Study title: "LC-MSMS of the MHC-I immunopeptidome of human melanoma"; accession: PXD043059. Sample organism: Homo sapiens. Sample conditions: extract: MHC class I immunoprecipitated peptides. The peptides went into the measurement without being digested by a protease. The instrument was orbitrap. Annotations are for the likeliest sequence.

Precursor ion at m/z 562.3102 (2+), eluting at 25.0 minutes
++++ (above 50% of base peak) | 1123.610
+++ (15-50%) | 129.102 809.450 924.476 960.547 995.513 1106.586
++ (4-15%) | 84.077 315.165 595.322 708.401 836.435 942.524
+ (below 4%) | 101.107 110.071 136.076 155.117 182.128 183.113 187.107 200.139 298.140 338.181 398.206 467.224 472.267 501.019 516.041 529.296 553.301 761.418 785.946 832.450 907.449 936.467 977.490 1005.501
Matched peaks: y2 +RY at 338.18 | y3 +E at 467.22 | y4 +K at 595.32 | y5 +L at 708.40 | y6 +T at 809.45 | y7 +D at 924.48 | y8 +A at 995.51 | b2 +KA at 200.14 | b3 +D at 315.17 | b5 +TL at 529.30 | y7-17 at 907.45 | b2-18 at 182.13 | b2-17 at 183.11 | b3-17 at 298.14 | b4-18 at 398.21 | a1 at 101.11 | precursor-18^2+ at 553.30 | precursor at 1123.61 | imm Y at 136.08
Best hit: KADTLKERY, very strong
Mods: none
Molecular formula: C49H82N14O16
Monoisotopic mass: 1122.6033 Da
Error: +2.2 ppm
Intensity explained: 70%
Bond coverage: 7 of 8
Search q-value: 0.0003
Measured neutral mass: 1122.606 Da
Order not shown by the fragments: R8-Y9